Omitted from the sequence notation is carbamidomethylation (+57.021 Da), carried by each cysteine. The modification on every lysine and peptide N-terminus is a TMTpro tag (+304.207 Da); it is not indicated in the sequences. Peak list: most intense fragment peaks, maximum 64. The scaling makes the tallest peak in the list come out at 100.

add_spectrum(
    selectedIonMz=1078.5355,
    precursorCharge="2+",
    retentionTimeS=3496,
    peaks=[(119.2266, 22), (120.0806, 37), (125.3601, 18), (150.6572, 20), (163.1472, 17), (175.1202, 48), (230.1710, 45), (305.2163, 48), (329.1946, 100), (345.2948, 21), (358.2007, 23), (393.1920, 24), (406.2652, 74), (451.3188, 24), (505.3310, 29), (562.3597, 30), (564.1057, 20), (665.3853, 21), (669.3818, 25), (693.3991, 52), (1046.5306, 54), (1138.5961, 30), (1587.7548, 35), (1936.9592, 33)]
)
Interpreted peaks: 175.1202 [y1], 393.1920 [y3], 406.2652 [b1], 505.3310 [b2], 562.3597 [b3], 693.3991 [b4], 1138.5961 [b8], 329.1946 [y3-CH4SO], 1046.5306 [p-CH4SO²⁺], 120.0806 [F immonium], 305.2163 [whole tag]
What it could be: {"TVGMLSNMISFYDM[Oxidation]AR": "90%"}
Modified residues: oxidation on M14
Formula: C87[13C]7H151N21[15N]2O28S3
Theoretical neutral mass: 2155.0437 Da
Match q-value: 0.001
Observed mass: 2155.056 Da

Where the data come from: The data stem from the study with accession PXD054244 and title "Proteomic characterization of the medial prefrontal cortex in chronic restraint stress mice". The sample was prepared from Mus musculus. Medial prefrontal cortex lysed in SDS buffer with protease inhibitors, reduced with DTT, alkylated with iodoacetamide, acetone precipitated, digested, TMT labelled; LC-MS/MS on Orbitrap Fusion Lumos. Experimental condition: material: medial prefrontal cortex. Peptides were produced with trypsin as the protease. Data acquired on Orbitrap Fusion Lumos.